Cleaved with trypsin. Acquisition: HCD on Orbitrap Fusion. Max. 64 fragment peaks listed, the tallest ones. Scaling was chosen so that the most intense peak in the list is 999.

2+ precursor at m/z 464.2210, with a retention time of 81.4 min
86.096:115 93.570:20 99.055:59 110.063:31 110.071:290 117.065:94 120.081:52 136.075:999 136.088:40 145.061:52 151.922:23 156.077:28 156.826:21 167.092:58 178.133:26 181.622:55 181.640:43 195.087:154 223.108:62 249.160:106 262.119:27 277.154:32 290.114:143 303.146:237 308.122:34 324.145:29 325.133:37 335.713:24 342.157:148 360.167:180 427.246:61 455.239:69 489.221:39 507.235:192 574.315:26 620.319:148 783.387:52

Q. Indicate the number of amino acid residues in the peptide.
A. Residues: 8.

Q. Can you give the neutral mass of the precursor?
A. Subtract 1.00728 from the m/z and multiply the result by 2: 926.427 Da.

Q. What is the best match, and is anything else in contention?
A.
  GSYLFGHF (confident, 99%)

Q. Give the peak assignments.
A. 303.146 (y2); 360.167 (y3); 507.235 (y4); 620.319 (y5); 783.387 (y6); 145.061 (b2); 308.122 (b3); 342.157 (y3-H2O); 489.221 (y4-H2O); 290.114 (b3-H2O); 117.065 (a2); 167.092 (int. GH-CO); 195.087 (int. GH); 249.160 (int. YL-CO); 277.154 (int. YL); 455.239 (int. LFGH); 86.096 (imm. L/I); 110.071 (imm. H); 120.081 (imm. F); 136.075 (imm. Y)

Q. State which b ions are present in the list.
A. b2 and b3.

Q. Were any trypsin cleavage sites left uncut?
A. No missed cleavages.

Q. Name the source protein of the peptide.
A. Xyloglucan endotransglucosylase/hydrolase protein 4 (XTH4, Q39099), residues 73 to 80; number of other genes with the same peptide: 1.